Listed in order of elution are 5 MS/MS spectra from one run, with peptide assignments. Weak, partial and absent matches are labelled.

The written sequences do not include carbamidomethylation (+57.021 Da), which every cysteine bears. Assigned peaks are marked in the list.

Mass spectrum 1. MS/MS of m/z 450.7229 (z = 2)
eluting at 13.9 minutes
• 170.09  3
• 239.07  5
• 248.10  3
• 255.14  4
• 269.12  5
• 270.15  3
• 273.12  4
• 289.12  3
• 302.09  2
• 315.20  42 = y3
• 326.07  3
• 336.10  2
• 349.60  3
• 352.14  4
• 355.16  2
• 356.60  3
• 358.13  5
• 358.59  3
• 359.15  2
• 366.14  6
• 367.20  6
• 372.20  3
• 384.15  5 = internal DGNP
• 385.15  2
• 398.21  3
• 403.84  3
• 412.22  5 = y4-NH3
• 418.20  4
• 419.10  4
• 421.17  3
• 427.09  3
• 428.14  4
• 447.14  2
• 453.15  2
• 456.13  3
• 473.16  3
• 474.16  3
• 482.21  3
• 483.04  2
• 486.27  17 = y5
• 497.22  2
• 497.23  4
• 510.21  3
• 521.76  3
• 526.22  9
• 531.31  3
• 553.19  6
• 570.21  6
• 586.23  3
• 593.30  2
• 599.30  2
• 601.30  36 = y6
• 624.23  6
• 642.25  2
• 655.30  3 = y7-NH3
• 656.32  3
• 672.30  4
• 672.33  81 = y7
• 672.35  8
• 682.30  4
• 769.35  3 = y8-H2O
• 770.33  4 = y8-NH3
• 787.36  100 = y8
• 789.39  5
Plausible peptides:
1. IDADGNPAK (prob. 0.99)
Calculated monoisotopic mass: 899.4349 Da | Observed mass: 899.431 Da | Peptide ends: one end was not made by the enzyme

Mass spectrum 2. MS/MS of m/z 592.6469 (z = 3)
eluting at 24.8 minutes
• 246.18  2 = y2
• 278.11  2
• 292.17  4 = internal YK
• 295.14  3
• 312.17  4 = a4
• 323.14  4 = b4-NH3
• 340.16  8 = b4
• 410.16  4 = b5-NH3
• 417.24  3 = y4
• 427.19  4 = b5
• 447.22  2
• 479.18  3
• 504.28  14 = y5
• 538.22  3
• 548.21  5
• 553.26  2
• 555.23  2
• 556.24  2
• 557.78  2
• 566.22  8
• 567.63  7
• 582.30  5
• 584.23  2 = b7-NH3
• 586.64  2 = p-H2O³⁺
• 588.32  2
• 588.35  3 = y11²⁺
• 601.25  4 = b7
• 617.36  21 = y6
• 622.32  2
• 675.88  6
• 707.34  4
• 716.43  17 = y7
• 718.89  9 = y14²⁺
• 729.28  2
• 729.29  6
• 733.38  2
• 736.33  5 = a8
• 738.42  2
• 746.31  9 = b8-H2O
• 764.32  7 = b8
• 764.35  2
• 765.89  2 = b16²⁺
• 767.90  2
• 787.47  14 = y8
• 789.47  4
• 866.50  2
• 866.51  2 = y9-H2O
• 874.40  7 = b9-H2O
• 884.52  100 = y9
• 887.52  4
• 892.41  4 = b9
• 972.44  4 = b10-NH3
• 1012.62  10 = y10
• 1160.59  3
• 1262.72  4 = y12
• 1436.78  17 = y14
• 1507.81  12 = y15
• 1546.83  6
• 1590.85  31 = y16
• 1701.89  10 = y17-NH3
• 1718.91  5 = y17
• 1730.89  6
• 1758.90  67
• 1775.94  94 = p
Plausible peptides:
1. GQT[Dehydrated]ASSSYKPAVLSNGVK (prob. 0.85)
Calculated monoisotopic mass: 1774.9214 Da | Observed mass: 1774.919 Da

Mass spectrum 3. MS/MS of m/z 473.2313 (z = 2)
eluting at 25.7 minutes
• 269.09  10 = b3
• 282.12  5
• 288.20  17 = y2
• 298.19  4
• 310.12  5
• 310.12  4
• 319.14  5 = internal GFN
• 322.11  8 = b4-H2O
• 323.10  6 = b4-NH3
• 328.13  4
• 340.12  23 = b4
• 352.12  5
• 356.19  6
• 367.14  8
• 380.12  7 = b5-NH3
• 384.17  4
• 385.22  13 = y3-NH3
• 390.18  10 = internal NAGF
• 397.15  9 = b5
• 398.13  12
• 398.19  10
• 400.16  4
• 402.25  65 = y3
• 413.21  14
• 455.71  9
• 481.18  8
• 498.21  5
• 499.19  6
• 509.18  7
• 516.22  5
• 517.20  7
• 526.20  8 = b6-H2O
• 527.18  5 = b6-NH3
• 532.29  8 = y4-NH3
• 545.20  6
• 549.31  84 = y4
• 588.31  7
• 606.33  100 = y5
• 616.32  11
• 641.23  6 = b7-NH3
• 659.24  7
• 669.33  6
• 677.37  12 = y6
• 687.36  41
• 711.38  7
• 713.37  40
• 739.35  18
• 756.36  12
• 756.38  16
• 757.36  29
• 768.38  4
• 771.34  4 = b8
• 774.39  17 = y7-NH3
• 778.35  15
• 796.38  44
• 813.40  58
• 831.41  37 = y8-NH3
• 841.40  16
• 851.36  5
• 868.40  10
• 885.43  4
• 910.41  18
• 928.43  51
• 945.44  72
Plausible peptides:
1. D[Dehydrated]GNAGFNIR (prob. 0.85)
Calculated monoisotopic mass: 944.4464 Da | Observed mass: 944.448 Da

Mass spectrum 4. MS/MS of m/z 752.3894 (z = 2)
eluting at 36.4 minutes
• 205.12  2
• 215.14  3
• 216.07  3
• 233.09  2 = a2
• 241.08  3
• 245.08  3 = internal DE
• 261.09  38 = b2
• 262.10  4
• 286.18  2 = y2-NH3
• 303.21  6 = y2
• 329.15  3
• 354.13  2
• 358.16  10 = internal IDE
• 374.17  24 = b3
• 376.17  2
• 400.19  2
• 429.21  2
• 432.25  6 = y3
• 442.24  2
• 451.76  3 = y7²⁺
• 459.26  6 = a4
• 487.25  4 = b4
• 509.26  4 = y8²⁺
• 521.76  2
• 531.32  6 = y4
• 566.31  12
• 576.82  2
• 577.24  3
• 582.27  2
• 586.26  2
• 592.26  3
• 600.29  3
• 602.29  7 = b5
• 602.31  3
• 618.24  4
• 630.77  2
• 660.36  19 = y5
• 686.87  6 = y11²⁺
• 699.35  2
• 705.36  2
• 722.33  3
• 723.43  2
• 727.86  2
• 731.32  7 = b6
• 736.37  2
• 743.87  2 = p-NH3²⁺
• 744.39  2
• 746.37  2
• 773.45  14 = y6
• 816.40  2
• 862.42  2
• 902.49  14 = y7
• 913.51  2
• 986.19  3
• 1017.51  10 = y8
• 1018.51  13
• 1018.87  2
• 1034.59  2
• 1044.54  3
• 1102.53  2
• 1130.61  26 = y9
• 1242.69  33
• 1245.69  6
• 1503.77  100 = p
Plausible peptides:
1. MEIIDELEVEKR (prob. 0.99)
Calculated monoisotopic mass: 1502.7650 Da | Observed mass: 1502.764 Da | Peptide ends: one end was not made by the enzyme

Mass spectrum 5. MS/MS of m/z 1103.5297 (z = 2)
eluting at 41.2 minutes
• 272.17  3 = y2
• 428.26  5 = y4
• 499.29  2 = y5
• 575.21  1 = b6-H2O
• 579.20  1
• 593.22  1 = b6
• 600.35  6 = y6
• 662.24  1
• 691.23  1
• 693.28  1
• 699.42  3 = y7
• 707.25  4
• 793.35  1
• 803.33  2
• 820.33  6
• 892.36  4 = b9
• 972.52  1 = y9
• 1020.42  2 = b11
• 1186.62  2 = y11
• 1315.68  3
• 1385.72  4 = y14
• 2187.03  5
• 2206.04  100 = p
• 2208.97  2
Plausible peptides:
1. GAN[Deamidated]DYADIAGADVCIVTAGVPR (prob. 0.80)
Observed mass: 2205.045 Da

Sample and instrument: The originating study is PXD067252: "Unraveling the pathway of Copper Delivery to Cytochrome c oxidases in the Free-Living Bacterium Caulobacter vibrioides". The sample is from Caulobacter vibrioides NA1000. Experimental condition: strain: NA1000; material: whole cells. Protease for the digest: trypsin. MS/MS acquired on timsTOF Pro.